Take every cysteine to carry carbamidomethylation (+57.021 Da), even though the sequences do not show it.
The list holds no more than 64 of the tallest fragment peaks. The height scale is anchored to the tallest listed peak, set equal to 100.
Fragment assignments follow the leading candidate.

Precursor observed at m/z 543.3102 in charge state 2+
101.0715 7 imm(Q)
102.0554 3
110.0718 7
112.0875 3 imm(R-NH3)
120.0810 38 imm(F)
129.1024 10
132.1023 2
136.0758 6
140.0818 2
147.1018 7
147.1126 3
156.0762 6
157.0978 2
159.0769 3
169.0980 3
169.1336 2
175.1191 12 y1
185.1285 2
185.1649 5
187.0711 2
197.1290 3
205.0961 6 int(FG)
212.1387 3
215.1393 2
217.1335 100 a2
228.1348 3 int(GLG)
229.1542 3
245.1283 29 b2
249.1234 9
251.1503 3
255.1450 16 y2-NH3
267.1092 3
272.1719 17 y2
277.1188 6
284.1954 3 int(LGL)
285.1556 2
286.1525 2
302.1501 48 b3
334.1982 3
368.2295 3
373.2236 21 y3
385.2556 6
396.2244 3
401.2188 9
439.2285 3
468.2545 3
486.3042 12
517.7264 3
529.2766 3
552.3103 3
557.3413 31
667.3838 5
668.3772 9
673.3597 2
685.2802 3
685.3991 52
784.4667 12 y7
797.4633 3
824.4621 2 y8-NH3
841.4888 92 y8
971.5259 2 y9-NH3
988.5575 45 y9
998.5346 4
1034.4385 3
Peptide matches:
1. PFGLGLQTPR 50%
2. PFLGGLQTPR 25%
These differ by one swap of neighbours.

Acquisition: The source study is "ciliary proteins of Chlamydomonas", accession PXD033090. The biological source of the sample is Chlamydomonas reinhardtii. Cilia isolated by pH shock deciliation and sucrose gradient; RIPA lysis, acetone precipitation, reduction/alkylation, trypsin digestion in SDC; nano-LC C18 (EASY-nLC1200) on Q Exactive HF-X, DDA top 20 HCD; label-free quantification. Sample details: strain: 21gr (CC-1690, mt+); genotype: wild type; material: cilia. Proteins were cut into peptides with trypsin. Fragmentation by HCD.